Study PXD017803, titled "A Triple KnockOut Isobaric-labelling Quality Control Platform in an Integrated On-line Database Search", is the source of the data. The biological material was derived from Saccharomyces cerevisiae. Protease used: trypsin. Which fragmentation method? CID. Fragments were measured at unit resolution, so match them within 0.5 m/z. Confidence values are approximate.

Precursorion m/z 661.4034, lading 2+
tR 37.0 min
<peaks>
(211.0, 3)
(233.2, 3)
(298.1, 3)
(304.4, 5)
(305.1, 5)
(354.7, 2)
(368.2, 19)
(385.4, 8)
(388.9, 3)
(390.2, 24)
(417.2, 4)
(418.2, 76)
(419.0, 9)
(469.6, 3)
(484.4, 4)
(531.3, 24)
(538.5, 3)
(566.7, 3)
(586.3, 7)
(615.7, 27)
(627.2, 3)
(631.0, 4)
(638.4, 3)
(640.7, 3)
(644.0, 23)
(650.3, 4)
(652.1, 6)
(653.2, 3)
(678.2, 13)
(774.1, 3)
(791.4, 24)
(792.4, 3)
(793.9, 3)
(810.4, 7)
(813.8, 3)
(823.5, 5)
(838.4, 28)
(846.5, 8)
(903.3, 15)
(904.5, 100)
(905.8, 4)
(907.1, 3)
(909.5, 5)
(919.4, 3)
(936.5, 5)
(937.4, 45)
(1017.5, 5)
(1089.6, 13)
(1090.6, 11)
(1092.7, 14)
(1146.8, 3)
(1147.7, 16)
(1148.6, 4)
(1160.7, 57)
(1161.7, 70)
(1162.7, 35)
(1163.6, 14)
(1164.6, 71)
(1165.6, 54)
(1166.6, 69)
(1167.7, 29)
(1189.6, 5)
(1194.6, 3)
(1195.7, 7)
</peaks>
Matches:
1) [+304.2054]-ILFC[+57.0215]VPLR (0.99)
Modified residues: an iTRAQ 8-plex tag on the N-terminus and carbamidomethylation on C4 | Precursor error: +2.1 ppm | Matched intensity: 41% | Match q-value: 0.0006 | Species: Saccharomyces cerevisiae | Precursor neutral mass: 1320.792 Da | Stretches of unproven order: P6-L7
Annotation:
- y7+, 904.5
- b1+, 418.2
- b5+, 937.4
- b4+, 838.4
- y6+, 791.4
- a1+, 390.2
- b2+, 531.3
- y5+, 644.0
- y3-NH3+, 368.2
- b7+, 1147.7
- b3+, 678.2
- a4+, 810.4
- a5+, 909.5
- y4+, 484.4
- a3+, 650.3
- b7+ iso1, 1148.6
- y6+ iso1, 792.4
- b5-H2O+, 919.4
- y5-NH3+, 627.2